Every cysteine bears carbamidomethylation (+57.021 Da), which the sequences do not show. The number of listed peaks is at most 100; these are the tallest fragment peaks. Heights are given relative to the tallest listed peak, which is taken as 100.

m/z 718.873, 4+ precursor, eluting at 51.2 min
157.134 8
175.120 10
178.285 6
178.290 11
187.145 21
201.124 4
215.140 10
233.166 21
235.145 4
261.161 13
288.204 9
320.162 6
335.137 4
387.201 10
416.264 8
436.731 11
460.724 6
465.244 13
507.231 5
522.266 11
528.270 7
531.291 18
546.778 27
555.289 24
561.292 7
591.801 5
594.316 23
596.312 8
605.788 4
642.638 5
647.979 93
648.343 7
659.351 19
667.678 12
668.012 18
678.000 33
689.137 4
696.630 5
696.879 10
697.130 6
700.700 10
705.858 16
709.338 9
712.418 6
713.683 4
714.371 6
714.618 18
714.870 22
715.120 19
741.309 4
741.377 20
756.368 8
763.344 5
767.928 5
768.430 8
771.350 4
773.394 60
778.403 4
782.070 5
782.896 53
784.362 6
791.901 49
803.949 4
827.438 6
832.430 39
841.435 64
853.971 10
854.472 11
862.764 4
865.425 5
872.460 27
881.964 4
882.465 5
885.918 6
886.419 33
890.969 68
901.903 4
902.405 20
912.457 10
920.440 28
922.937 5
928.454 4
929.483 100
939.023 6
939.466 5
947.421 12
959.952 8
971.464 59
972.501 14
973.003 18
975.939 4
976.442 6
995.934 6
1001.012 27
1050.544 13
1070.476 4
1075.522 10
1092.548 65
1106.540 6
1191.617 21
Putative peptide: KVLFSHPGSNDLDATVVYGVNQDQLR
Confidence in the match: 99%
Elemental formula: C126H198N36O41 | Share of listed intensity explained: 64% | Backbone bonds with an ion: 16 of 25 | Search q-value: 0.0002 | Precursor neutral mass: 2871.463 Da
Peaks accounted for: y1 +R (175.12), y2 +L (288.20), y3 +Q (416.26), y4 +D (531.29), y5 +Q (659.35), y6 +N (773.39), y6^2 (387.20), y7 +V (872.46), y7^2 (436.73), y8 +G (929.48), y8^2 (465.24), y9 +Y (1092.55), y9^2 (546.78), y10 +V (1191.62), y10^2 (596.31), b6 (712.42), b11^2 (591.80), b12^2 +L (648.34), b13^2 +D (705.86), b14^2 +A (741.38), b15^2 +T (791.90), b15^3 (528.27), b16^2 +V (841.44), b16^3 (561.29), b17^2 +V (890.97), b17^3 (594.32), b18^2 +Y (972.50), b19^2 +G (1001.01), b19^3 (667.68), b20^2 +V (1050.54), b20^3 (700.70), y6-NH3 (756.37), y8-NH3 (912.46), y9-NH3 (1075.52), b15-H2O^2 (782.90), b16-H2O^2 (832.43), b17-H2O^2 (881.96), precursor-H2O^4 (714.37), precursor-NH3^4 (714.62), internal TV (201.12), internal LF-CO (233.17), internal LF (261.16), internal VYG (320.16), b19^3+i (668.01), precursor-NH3^4+i (714.87), precursor-NH3^4+2i (715.12), b17-H2O^2+i (882.47), b18^2+i (973.00)

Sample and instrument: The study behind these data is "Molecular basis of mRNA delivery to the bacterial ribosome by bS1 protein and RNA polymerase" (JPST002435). This sample is of Escherichia coli origin. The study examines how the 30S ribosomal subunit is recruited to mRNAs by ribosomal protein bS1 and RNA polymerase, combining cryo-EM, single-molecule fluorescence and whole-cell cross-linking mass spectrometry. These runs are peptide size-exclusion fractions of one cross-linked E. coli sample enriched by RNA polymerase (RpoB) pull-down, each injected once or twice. The sample: fraction: peptide SEC fraction 8. The digest was prepared with trypsin. For these measurements the instrument was Orbitrap Fusion Lumos and fragmentation was done by HCD.